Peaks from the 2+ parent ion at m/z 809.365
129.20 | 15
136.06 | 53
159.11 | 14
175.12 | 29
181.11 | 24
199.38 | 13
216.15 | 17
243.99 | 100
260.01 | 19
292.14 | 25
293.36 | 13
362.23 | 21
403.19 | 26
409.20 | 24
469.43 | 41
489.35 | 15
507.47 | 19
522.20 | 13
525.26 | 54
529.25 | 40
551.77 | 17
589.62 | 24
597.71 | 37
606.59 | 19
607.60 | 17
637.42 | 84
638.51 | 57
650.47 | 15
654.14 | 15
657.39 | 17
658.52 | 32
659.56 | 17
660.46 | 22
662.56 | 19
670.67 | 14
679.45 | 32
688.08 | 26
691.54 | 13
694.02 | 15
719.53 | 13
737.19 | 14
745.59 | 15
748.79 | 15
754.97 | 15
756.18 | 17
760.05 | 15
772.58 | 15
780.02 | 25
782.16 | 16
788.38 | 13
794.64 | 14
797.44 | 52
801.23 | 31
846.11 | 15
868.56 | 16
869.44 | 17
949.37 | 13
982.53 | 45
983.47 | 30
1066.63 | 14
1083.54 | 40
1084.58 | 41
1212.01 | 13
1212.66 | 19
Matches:
1) GWYQTNAC[+57.0215]PHLDR, probability 99%
PTMs: carbamidomethylation on C8
Monoisotopic mass: 1616.7154 Da
Intensity explained: 36%
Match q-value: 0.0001
Source protein: Uncharacterized protein (BK022_21975, A0A1S1P1P1)
Taxon: Methylorubrum extorquens
Neutral mass: 1616.715 Da
Residues whose order the peaks leave open: G1-W2, P9-H10, L11-D12
Ions assigned:
129.20 | 15 [unassigned]
136.06 | 53 [imm Y]
159.11 | 14 [imm W]
175.12 | 29 [y1]
181.11 | 24 [unassigned]
199.38 | 13 [unassigned]
216.15 | 17 [a2]
243.99 | 100 [b2]
260.01 | 19 [unassigned]
292.14 | 25 [unassigned]
293.36 | 13 [unassigned]
362.23 | 21 [unassigned]
403.19 | 26 [y3]
409.20 | 24 [unassigned]
469.43 | 41 [unassigned]
489.35 | 15 [unassigned]
507.47 | 19 [unassigned]
522.20 | 13 [unassigned]
525.26 | 54 [unassigned]
529.25 | 40 [unassigned]
551.77 | 17 [unassigned]
589.62 | 24 [unassigned]
597.71 | 37 [unassigned]
606.59 | 19 [y10²⁺]
607.60 | 17 [unassigned]
637.42 | 84 [y5]
638.51 | 57 [unassigned]
650.47 | 15 [unassigned]
654.14 | 15 [unassigned]
657.39 | 17 [unassigned]
658.52 | 32 [unassigned]
659.56 | 17 [unassigned]
660.46 | 22 [unassigned]
662.56 | 19 [unassigned]
670.67 | 14 [unassigned]
679.45 | 32 [unassigned]
688.08 | 26 [y11²⁺]
691.54 | 13 [unassigned]
694.02 | 15 [unassigned]
719.53 | 13 [unassigned]
737.19 | 14 [unassigned]
745.59 | 15 [unassigned]
748.79 | 15 [unassigned]
754.97 | 15 [unassigned]
756.18 | 17 [unassigned]
760.05 | 15 [unassigned]
772.58 | 15 [unassigned]
780.02 | 25 [unassigned]
782.16 | 16 [unassigned]
788.38 | 13 [unassigned]
794.64 | 14 [unassigned]
797.44 | 52 [y6]
801.23 | 31 [parent-NH3²⁺]
846.11 | 15 [unassigned]
868.56 | 16 [y7]
869.44 | 17 [unassigned]
949.37 | 13 [unassigned]
982.53 | 45 [y8]
983.47 | 30 [y8 isotope]
1066.63 | 14 [unassigned]
1083.54 | 40 [y9]
1084.58 | 41 [unassigned]
1212.01 | 13 [unassigned]
1212.66 | 19 [unassigned]

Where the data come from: Biological source: Methylorubrum extorquens PA1. The protease here was trypsin. Instrument: Orbitrap Fusion (fragmentation by HCD). MS2 resolution: low (0.5 m/z tolerance).